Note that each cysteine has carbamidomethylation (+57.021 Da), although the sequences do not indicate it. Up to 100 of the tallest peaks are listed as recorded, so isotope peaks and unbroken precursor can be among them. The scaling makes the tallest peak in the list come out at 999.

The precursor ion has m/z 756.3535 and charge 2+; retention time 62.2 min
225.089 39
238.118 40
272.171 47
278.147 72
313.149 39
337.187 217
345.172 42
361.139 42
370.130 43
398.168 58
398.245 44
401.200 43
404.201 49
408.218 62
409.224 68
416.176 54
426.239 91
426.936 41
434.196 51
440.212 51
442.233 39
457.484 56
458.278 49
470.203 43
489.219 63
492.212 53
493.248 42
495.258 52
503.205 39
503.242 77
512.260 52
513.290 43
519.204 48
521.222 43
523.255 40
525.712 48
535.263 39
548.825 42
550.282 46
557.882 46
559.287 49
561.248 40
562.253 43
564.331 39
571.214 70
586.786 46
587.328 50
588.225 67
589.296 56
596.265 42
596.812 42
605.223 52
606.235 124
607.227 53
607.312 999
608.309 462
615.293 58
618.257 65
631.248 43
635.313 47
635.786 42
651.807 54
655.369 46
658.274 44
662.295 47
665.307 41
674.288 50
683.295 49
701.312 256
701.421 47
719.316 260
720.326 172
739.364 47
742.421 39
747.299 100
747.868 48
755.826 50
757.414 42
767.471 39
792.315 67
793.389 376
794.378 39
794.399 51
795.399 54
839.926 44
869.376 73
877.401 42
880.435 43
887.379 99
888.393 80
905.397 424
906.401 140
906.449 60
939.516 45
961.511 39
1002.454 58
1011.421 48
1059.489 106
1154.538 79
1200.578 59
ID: SSATSGDIWPGLSAY, very likely
Modifications: none
Molecular formula: C67H98N16O24
Monoisotopic mass: 1510.6940 Da
Mass error: -1.0 ppm
Intensity explained: 42%
Backbone bonds with an ion: 6 of 14
Protein: Bcl-2-associated transcription factor 1 (BCLAF1, Q9NYF8)
Observed mass: 1510.692 Da
Specificity: one end was not made by the enzyme
What each peak is:
- b5-H2O, 416.176
- b5, 434.196
- b7-H2O, 588.225
- y6-H2O, 589.296
- b7, 606.235
- y6, 607.312
- b8-H2O, 701.312
- b8, 719.316
- b8+i, 720.326
- y7, 793.389
- y7+i, 794.399
- a9, 877.401
- b9-H2O, 887.379
- b9, 905.397
- b9+i, 906.401
- b10, 1002.454
- b11, 1059.489
- b12-H2O, 1154.538

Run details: Source organism: Homo sapiens. The digest was prepared with trypsin.